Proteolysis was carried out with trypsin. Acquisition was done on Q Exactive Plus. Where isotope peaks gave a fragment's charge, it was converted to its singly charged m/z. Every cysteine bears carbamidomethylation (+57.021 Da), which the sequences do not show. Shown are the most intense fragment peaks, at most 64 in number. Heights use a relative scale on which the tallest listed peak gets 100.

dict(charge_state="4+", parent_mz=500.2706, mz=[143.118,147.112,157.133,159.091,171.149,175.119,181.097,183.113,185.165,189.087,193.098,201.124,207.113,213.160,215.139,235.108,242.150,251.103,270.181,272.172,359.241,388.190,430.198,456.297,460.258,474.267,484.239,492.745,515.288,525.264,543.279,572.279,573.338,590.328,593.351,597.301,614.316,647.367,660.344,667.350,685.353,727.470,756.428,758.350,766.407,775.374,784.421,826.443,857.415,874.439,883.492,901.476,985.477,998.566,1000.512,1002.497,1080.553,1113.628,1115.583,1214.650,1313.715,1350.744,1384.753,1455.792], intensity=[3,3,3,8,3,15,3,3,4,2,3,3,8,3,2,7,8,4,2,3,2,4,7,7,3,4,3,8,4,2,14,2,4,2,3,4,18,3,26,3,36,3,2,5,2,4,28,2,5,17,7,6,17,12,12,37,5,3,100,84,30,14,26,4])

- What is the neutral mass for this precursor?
  From (m/z − 1.00728) × 4 we get 1997.053 Da.

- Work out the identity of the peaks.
    1115.583 y9
  1214.650 y10
  1002.497 y8
  685.353 b7
  1313.715 y11
  784.421 b8
  660.344 y5
  1384.753 y12
  614.316 b6
  874.439 y7
  985.477 y8-NH3
  175.119 y1
  543.279 b5
  242.150 internal LQ
  492.745 y8-H2O²⁺
  883.492 b9
  430.198 b4
  857.415 y7-NH3
  758.350 y6-NH3
  185.165 internal VL-CO
  388.190 y6²⁺
  775.374 y6
  1455.792 y13
  213.160 internal VL
  270.181 internal AVV
  572.279 y4-NH3
  525.264 b5-H2O
  766.407 b8-H2O
  756.428 a8

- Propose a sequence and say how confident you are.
  * KGDEIAAVVLQVDAERER (very strong)

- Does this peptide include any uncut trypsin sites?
  2, namely after K1 and R16.

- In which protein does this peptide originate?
  30S ribosomal protein S1 (rpsA, A0A144M1H7), residues 411 to 428.